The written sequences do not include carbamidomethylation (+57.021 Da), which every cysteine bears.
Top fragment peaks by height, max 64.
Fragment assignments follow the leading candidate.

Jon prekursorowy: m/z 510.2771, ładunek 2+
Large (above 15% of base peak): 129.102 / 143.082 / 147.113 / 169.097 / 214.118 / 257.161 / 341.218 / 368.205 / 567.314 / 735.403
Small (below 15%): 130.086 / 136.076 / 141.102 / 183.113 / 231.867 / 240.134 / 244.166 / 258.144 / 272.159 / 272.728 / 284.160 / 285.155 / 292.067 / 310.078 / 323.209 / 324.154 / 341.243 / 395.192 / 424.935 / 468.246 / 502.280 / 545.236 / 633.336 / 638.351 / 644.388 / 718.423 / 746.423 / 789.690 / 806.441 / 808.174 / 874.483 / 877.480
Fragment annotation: 147.113 is y1 | 244.166 is y2 | 341.218 is y3 | 567.314 is y5 | 284.160 is y5++ | 638.351 is y6 | 735.403 is y7 | 368.205 is y7++ | 806.441 is y8 | 877.480 is y9 | 143.082 is b2 | 214.118 is b3 | 285.155 is b4 | 129.102 is y1-H2O | 130.086 is y1-NH3 | 323.209 is y3-H2O | 257.161 is a4 | 141.102 is AP-CO internal | 169.097 is AP internal | 240.134 is AAP internal | 324.154 is PEP internal | 395.192 is PAPE internal
Top hit: AAAAPAPEPPK, probability 0.99
Elemental formula: C46H74N12O14; Theoretical neutral mass: 1018.5447 Da; Precursor mass error: -5.0 ppm; Explained intensity: 83%; Backbone bonds with an ion: 8 of 10; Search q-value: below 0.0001; Order not fixed by the main ion series: P7-E8

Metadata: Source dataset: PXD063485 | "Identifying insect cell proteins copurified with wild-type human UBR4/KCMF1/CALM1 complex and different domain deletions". Biological source: Trichoplusia ni. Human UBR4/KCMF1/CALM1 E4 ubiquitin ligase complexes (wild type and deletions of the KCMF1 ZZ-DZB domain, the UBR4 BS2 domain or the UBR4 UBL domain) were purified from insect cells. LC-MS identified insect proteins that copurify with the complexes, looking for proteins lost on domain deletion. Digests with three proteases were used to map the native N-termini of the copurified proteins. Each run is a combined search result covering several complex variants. Sample conditions: strain: High Five cells; material: purified recombinant human UBR4/KCMF1/CALM1 complex with copurified insect proteins; extract: HisTrap affinity and size-exclusion purification. The proteins underwent trypsin digestion. Acquisition details: instrument Orbitrap Exploris 480, fragmentation HCD.